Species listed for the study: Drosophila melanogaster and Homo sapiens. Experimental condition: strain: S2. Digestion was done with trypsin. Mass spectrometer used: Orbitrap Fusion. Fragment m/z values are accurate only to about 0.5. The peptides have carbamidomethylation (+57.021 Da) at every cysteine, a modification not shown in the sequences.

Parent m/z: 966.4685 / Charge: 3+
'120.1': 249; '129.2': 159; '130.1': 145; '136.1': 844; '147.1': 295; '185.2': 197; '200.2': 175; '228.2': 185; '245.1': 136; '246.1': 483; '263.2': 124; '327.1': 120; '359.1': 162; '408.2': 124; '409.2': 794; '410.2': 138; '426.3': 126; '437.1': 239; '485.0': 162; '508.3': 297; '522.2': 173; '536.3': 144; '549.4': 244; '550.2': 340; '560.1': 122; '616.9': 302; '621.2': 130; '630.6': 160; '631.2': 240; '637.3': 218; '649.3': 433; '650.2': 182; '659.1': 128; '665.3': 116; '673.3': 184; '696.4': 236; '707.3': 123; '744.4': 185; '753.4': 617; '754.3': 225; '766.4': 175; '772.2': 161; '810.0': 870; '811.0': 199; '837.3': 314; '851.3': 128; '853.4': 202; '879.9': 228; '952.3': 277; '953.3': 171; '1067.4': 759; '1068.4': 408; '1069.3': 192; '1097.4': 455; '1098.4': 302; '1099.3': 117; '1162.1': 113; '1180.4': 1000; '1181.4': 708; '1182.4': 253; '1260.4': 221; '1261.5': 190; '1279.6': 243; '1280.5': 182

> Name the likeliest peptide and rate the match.
IEGHIVGFDEYMNLVLDDAEEVYVK
Assignment confidence: very high

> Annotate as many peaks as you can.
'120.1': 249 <immonium F>; '129.2': 159 <unassigned>; '130.1': 145 <unassigned>; '136.1': 844 <immonium Y>; '147.1': 295 <y1+>; '185.2': 197 <unassigned>; '200.2': 175 <unassigned>; '228.2': 185 <y2-H2O+>; '245.1': 136 <unassigned>; '246.1': 483 <y2+>; '263.2': 124 <unassigned>; '327.1': 120 <unassigned>; '359.1': 162 <unassigned>; '408.2': 124 <unassigned>; '409.2': 794 <y3+>; '410.2': 138 <y3+ 13C>; '426.3': 126 <unassigned>; '437.1': 239 <b4+>; '485.0': 162 <unassigned>; '508.3': 297 <y4+>; '522.2': 173 <a5+>; '536.3': 144 <unassigned>; '549.4': 244 <b10++>; '550.2': 340 <b5+>; '560.1': 122 <unassigned>; '616.9': 302 <unassigned>; '621.2': 130 <unassigned>; '630.6': 160 <b11++>; '631.2': 240 <unassigned>; '637.3': 218 <y5+>; '649.3': 433 <b6+>; '650.2': 182 <b6+ 13C>; '659.1': 128 <unassigned>; '665.3': 116 <unassigned>; '673.3': 184 <unassigned>; '696.4': 236 <b12++>; '707.3': 123 <unassigned>; '744.4': 185 <b13-H2O++>; '753.4': 617 <b13++>; '754.3': 225 <unassigned>; '766.4': 175 <y6+>; '772.2': 161 <unassigned>; '810.0': 870 <b14++>; '811.0': 199 <unassigned>; '837.3': 314 <y7+>; '851.3': 128 <unassigned>; '853.4': 202 <b8+>; '879.9': 228 <unassigned>; '952.3': 277 <y8+>; '953.3': 171 <y8+ 13C>; '1067.4': 759 <y9+>; '1068.4': 408 <y9+ 13C>; '1069.3': 192 <unassigned>; '1097.4': 455 <b10+>; '1098.4': 302 <b10+ 13C>; '1099.3': 117 <unassigned>; '1162.1': 113 <unassigned>; '1180.4': 1000 <y10+>; '1181.4': 708 <y10+ 13C>; '1182.4': 253 <unassigned>; '1260.4': 221 <b11+>; '1261.5': 190 <unassigned>; '1279.6': 243 <y11+>; '1280.5': 182 <y11+ 13C>

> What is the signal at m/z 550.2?
Peak at m/z 550.2, assigned b5+: the first 5 residues (IEGHI), charge 1+.

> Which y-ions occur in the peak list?
y1, y2, y3, y4, y5, y6, y7, y8, y9, y10 and y11.

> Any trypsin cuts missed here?
The peptide contains none.